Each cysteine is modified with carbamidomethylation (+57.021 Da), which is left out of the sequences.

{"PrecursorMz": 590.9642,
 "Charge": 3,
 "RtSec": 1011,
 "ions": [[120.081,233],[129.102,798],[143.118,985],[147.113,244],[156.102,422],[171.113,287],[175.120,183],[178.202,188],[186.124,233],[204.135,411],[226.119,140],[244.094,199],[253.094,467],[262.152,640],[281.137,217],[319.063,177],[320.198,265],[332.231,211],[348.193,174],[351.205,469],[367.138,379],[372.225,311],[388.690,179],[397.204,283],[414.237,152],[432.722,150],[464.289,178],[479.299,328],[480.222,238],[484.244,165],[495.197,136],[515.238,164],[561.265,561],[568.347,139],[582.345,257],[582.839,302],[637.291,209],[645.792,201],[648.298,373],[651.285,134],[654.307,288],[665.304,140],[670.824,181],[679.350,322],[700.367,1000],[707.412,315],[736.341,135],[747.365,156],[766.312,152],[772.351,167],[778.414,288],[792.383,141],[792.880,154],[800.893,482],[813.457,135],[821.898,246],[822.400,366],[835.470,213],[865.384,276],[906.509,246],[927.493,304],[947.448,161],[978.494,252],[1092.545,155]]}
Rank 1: KAVDQHNAEAQDIFGK 0.99
Calculated monoisotopic mass: 1769.8697 Da; Precursor mass error: +0.6 ppm; Share of listed intensity explained: 33%; Bond coverage: 10 of 15; Measured neutral mass: 1769.871 Da; Order not shown by the fragments: A2-D4, Q5-H6, A10-D12
Interpreted peaks: 120.081: imm F | 129.102: y1-H2O | 147.113: y1 | 186.124: y2-H2O | 204.135: y2 | 351.205: y3 | 388.690: b7-NH3++ | 397.204: b7++ | 414.237: b4 | 432.722: b8++ | 464.289: y4 | 480.222: internal VDQH | 495.197: internal DQHN | 645.792: b12-NH3++ | 654.307: b12++ | 670.824: y12-NH3++ | 679.350: b6 | 778.414: y7 | 821.898: y15++ | 822.400: y15++ 13C | 978.494: y9 | 1092.545: y10

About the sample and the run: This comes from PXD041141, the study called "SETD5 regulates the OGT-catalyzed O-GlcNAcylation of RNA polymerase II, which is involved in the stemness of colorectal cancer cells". The sample was prepared from Homo sapiens. Experimental condition: material: cells; genotype: overexpression of Flag-tagged SETD5 and OGT; treatment: Thiamet-G (OGA inhibitor); extract: anti-FLAG immunoprecipitation, SETD5 gel band in-gel tryptic digest. Protease: trypsin. Fragmentation: HCD; instrument: Orbitrap Fusion Lumos.